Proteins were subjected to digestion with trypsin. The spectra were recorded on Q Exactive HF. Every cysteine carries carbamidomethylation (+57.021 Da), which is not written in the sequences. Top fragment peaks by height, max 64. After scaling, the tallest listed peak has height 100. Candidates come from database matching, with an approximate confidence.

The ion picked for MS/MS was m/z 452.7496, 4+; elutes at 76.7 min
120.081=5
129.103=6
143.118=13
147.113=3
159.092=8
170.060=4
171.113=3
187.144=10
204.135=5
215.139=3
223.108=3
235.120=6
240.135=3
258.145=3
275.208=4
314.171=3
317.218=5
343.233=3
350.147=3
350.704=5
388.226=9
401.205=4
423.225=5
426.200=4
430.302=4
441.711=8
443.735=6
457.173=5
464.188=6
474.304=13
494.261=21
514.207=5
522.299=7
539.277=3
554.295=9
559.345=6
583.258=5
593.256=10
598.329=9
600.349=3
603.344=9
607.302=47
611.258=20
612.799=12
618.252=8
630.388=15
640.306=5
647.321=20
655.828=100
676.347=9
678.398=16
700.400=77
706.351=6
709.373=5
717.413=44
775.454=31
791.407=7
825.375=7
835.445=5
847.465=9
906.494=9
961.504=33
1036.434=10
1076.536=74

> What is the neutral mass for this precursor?
Mass (neutral) 1806.969 Da, computed as (m/z − 1.00728) × 4.

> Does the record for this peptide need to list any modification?
No, none to report.

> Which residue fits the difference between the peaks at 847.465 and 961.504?
For a gap of 114.039, the match is asparagine (N), with residue mass 114.043.

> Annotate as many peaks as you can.
- 147.113: y1 +K
- 275.208: y2 +K
- 474.304: y4 +AQ
- 603.344: y5 +E
- 700.400: y6 +P
- 350.704: y6 2+
- 1076.536: y9 +DNF
- 607.302: y10 2+ +H
- 655.828: y11 2+ +P
- 171.113: b2 +AV
- 847.465: b8
- 961.504: b9 +N
- 129.103: y1-H2O
- 647.321: y11-NH3 2+
- 143.118: a2
- 187.144: internal LT-CO
- 215.139: internal LT
- 235.120: internal PH
- 350.147: internal PHD
- 426.200: internal PEAQ
- 464.188: internal PHDN
- 514.207: internal HDNF
- 554.295: internal PEAQK
- 611.258: internal PHDNF
- 120.081: F immonium

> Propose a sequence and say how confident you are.
AVLTIPHDNFPEAQKK
Estimated confidence: 99%